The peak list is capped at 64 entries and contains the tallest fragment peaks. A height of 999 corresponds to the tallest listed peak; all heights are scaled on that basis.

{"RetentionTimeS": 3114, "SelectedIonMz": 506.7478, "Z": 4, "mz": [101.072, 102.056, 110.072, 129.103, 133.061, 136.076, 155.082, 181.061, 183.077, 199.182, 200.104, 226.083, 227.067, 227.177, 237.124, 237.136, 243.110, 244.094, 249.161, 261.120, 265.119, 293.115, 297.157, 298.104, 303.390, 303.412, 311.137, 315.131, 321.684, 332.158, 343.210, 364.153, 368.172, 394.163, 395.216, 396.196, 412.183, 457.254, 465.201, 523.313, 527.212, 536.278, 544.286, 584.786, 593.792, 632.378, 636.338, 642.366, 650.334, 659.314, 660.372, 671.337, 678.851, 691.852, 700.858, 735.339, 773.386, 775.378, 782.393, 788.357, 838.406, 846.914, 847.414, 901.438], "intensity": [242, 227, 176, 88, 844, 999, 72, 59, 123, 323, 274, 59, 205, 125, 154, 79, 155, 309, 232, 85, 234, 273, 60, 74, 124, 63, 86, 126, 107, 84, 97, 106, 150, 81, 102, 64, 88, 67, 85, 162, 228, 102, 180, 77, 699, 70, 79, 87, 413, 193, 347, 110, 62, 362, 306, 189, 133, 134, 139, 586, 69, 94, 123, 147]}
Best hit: RTHKHPAQDDLTYEAQN
Conf.: 99%
Modifications: none | Error: +5.6 ppm | Bond coverage: 11 of 16 | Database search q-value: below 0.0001 | Protein match: Troponin C-akin-1 protein (Tina-1, Q9W0Y1) | Protein positions: 151-167 | Protein's organism: Drosophila melanogaster | Observed mass: 2022.962 Da | Order taken from the database: R1-H3, P6-D9
Peaks accounted for: {"133.06": "y1", "261.12": "y2", "332.16": "y3", "838.41": "y7", "395.22": "b3", "523.31": "b4", "660.37": "b5", "536.28": "b9^2+", "593.79": "b10^2+", "396.20": "b10^3+", "650.33": "b11^2+", "700.86": "b12^2+", "782.39": "b13^2+", "846.91": "b14^2+", "243.11": "y2-H2O", "244.09": "y2-NH3", "315.13": "y3-NH3", "642.37": "b5-H2O", "321.68": "b5-H2O^2+", "584.79": "b10-H2O^2+", "691.85": "b12-H2O^2+", "773.39": "b13-H2O^2+", "632.38": "a5", "200.10": "internal AQ", "237.12": "internal TY-CO", "265.12": "internal TY", "293.12": "internal YE", "297.16": "internal PAQ", "364.15": "internal YEA", "394.16": "internal TYE", "412.18": "internal PAQD", "465.20": "internal TYEA", "527.21": "internal PAQDD", "101.07": "immonium Q", "102.06": "immonium E", "110.07": "immonium H", "136.08": "immonium Y", "847.41": "b14^2+ isotope"}

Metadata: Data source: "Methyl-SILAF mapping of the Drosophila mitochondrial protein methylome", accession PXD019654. This sample is of Drosophila melanogaster origin. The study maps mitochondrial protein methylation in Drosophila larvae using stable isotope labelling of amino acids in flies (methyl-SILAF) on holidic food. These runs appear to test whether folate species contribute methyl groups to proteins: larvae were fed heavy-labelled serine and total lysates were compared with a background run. Enzymatic digestion was performed using trypsin. For these spectra the fragmentation method was HCD.